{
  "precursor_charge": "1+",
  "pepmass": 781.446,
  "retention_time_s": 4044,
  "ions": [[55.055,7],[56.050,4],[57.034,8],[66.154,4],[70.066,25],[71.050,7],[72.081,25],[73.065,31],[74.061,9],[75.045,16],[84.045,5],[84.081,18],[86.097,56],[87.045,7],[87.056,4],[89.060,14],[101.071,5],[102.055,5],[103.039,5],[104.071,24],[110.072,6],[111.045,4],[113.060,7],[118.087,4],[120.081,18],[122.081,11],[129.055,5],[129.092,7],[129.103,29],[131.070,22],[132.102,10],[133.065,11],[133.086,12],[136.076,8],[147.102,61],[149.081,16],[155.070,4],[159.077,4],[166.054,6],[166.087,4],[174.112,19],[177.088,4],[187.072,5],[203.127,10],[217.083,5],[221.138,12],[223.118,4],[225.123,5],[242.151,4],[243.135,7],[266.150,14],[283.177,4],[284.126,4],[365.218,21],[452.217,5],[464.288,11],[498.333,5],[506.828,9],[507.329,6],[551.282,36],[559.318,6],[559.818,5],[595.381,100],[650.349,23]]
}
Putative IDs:
#1 GEPPAVVL	0.98
Modifications: none
Bond coverage: 5 of 7
Protein: Ribonucleoprotein PTB-binding 2 (RAVER2, Q9HCJ3)
Position in protein: 438-445
Species: Homo sapiens
Order not shown by the fragments: G1-E2, P4-A5
Peak assignments: y6 595.381 | immonium L/I 86.097 | b6 551.282 | immonium P 70.066 | immonium V 72.081 | b7 650.349 | internal PPAV 365.218 | internal PPA 266.150 | internal PPAVV 464.288 | y1 132.102 | immonium E 102.055 | b2 187.072 | immonium E-H2O 84.045 | b5 452.217 | y5 498.333 | b3 284.126 | a2 159.077

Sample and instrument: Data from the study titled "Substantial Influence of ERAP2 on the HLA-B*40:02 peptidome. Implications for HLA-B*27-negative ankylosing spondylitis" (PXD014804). The sample material stems from Homo sapiens. Sample conditions: strain: HMy2.C1R transfected with HLA-B*40:02; material: B lymphoblastoid cells; extract: HLA class I-bound peptides (W6/32 immunoaffinity, acid elution). The peptides were not produced by a protease digestion step. For these measurements the instrument was Q Exactive and fragmentation was done by HCD.